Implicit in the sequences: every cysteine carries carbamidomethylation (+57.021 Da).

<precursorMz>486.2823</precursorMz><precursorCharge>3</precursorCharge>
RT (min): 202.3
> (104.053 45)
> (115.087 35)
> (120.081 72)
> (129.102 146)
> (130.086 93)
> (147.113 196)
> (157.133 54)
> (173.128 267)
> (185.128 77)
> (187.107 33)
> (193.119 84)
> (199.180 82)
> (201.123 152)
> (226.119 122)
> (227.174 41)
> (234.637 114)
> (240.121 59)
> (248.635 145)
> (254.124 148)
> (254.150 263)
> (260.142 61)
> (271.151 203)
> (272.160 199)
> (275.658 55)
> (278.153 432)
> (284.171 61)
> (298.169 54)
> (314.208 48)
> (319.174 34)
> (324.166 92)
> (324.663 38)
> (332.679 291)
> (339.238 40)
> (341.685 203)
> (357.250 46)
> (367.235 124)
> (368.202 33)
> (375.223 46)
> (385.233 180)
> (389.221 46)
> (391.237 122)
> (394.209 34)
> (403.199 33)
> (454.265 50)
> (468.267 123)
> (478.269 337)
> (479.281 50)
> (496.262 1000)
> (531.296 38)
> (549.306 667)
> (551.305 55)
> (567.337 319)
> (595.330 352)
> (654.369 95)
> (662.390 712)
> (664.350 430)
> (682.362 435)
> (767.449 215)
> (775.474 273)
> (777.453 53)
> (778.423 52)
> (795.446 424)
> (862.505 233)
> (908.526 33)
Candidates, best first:
* NRPQVSLLASIMK 99%
Chemical formula: C63H113N19O18S; Theoretical neutral mass: 1455.8232 Da; Taxon: Homo sapiens; Order not fixed by the main ion series: N1-R2
Fragment annotation:
b(4): 496.26
y(6): 662.39
y(5): 549.31
b(6): 682.36
y(2): 278.15
b(6)-18: 664.35
b(7): 795.45
b(5): 595.33
y(4): 478.27
a(5): 567.34
b(6)-18^2+: 332.68
y(7): 775.47
internal SL-28: 173.13
internal LAS-18: 254.15
y(8): 862.51
a(7): 767.45
b(2): 271.15
b(6)^2+: 341.69
internal LAS: 272.16
y(1): 147.11
internal SL: 201.12
b(2)-17: 254.12
y(1)-18: 129.10
b(4)^2+: 248.64
a(4): 468.27
internal PQ: 226.12
y(3): 391.24
a(6): 654.37
y(1)-17: 130.09
internal LL-28: 199.18
internal LA: 185.13
y(2)-18: 260.14
b(4)-17^2+: 240.12
b(5)^2+: 298.17
internal LA-28: 157.13
b(7)-17: 778.42
internal SLL: 314.21
b(7)-18^2+: 389.22
imm. M: 104.05
internal LL: 227.17
y(5)-18: 531.30
internal ASIM: 403.20
internal VS: 187.11
b(8): 908.53
b(3): 368.20

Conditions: Sample origin: Homo sapiens. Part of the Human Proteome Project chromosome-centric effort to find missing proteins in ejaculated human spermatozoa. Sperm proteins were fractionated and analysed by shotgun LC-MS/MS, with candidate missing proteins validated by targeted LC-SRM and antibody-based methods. Sample conditions: material: ejaculated spermatozoa. The protease used was trypsin. Fragmentation by HCD.